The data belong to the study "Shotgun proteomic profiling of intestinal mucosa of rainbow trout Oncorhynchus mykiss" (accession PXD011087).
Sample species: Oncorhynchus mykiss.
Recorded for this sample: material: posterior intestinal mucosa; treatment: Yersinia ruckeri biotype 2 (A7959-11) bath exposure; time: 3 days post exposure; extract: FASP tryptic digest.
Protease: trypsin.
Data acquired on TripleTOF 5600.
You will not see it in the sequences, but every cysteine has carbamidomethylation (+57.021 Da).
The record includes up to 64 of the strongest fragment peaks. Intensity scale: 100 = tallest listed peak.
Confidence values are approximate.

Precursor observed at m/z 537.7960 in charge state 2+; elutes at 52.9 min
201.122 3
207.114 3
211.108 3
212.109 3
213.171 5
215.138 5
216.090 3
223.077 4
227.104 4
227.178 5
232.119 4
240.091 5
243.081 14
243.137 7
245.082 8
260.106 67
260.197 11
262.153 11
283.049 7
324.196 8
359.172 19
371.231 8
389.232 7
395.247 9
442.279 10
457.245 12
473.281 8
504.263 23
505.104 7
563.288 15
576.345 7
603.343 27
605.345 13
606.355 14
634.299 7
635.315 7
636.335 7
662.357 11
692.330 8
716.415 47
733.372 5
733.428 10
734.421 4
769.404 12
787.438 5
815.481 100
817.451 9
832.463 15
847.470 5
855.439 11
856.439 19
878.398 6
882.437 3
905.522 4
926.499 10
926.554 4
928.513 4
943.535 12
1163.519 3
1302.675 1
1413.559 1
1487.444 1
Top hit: MQVLVDELK (confidence 99%)
Modifications: none
Precursor mass error: -1.5 ppm
Backbone bonds with an ion: 7 of 8
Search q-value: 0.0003
Neutral mass: 1073.577 Da
Order not shown by the fragments: L8-K9
Ion assignments: 243.081 is b2-17, 260.106 is b2, 260.197 is y2, 359.172 is b3, 371.231 is y3-18, 389.232 is y3, 504.263 is y4, 603.343 is y5, 716.415 is y6, 815.481 is y7, 926.499 is y8-17, 943.535 is y8